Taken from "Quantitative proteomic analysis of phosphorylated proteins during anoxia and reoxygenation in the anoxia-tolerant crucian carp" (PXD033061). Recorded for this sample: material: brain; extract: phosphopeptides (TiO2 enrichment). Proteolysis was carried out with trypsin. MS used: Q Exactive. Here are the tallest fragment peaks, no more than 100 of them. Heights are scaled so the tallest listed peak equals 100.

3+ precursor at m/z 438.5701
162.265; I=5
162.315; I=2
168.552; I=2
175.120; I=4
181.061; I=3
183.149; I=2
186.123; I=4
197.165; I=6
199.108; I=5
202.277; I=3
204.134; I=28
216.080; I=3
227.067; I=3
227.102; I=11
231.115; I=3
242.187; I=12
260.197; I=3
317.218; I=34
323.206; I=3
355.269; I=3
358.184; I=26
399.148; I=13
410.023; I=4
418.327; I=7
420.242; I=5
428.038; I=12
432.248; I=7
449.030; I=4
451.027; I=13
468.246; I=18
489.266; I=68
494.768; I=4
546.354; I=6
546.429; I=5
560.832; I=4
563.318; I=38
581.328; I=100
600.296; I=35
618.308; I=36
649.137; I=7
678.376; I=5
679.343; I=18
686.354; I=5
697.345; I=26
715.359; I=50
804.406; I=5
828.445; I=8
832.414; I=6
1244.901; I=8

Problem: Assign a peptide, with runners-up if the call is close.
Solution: EDLKLPEGDLGK
ID confidence: 99%

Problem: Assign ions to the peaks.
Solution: 204.134 y2, 317.218 y3, 432.248 y4, 489.266 y5, 618.308 y6, 715.359 y7, 358.184 y7 2+, 828.445 y8, 186.123 y2-H2O, 600.296 y6-H2O, 697.345 y7-H2O, 227.067 b2-H2O, 468.246 b4-H2O, 581.328 b5-H2O, 678.376 b6-H2O, 199.108 internal PE-CO, 227.102 internal PE, 242.187 internal LK, 355.269 internal LKL, 399.148 internal PEGD

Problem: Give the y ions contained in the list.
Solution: y2, y3, y4, y5, y6, y7 and y8.

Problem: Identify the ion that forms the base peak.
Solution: It is b5-H2O at m/z 581.328: the first 5 residues (EDLKL), charge 1+ after loss of water.